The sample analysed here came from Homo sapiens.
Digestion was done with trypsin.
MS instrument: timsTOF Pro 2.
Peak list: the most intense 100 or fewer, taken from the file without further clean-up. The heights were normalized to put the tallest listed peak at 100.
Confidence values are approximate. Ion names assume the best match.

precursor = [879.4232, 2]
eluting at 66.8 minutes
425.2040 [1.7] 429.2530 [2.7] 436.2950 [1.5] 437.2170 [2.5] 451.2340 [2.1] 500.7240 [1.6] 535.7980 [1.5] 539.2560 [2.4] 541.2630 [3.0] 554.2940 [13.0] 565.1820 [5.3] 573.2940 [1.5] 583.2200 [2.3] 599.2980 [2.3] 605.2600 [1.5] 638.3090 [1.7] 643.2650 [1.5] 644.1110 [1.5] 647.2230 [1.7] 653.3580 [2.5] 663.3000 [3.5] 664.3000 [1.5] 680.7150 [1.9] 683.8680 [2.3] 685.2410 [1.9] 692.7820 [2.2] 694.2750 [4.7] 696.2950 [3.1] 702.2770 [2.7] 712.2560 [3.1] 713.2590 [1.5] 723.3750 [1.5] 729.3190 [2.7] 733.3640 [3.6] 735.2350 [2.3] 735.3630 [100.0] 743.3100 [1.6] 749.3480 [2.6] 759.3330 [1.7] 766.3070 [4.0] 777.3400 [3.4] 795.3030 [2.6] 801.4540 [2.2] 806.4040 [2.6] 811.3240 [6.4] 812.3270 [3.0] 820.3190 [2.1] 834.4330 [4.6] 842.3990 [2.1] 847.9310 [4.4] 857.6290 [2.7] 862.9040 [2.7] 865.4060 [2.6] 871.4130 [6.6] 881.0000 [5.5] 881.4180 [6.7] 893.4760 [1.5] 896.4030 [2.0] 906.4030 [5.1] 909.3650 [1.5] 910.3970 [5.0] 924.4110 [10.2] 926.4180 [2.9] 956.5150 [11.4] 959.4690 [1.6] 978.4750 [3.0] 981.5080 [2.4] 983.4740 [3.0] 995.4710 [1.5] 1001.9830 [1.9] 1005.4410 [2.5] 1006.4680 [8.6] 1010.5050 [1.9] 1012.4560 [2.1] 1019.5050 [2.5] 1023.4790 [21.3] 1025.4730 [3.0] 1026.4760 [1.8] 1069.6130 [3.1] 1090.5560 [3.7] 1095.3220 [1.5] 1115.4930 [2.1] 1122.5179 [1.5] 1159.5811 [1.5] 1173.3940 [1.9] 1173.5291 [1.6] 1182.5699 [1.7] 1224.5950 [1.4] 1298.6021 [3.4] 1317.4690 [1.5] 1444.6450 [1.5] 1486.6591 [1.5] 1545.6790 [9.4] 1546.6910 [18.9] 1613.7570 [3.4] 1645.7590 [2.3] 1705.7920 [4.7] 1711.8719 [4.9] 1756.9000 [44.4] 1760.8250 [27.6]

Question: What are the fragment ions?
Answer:
  735.3630 y6
  1023.4790 b9
  554.2940 internal PVNDK
  924.4110 b8
  1545.6790 y13
  1006.4680 b9-NH3
  906.4030 b8-H2O
  834.4330 y7
  663.3000 b6
  777.3400 b7
  749.3480 a7
  539.2560 y4
  981.5080 y8
  599.2980 b6-CH4SO
  1182.5699 y10
  425.2040 y3
  759.3330 b7-H2O
  638.3090 y5
  1444.6450 y12
  664.3000 b6 M+1

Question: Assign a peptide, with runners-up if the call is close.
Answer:
1. IVTM(ox)DSNFVPVNDKY (0.99)

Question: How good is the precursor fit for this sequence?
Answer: Theoretical m/z 879.4244; mass error -1.3 ppm.

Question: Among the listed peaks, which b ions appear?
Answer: b6, b7, b8 and b9.